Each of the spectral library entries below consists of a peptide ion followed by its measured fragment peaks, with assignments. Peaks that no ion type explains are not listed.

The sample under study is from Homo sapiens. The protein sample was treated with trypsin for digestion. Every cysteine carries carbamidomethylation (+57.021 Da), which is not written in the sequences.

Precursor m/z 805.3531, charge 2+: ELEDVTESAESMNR
469.1952: 37 = b_4-H2O
487.1965: 40 = b_4
507.2276: 87 = y_4
636.2783: 42 = y_5
669.3013: 23 = b_6-H2O
684.2885: 31 = y_12(2+)
687.3196: 47 = b_6
794.3449: 84 = y_7
816.3621: 33 = b_7
923.3867: 34 = y_8
1024.4429: 100 = y_9
1238.5411: 38 = y_11
1367.5759: 19 = y_12
Reliability: 99%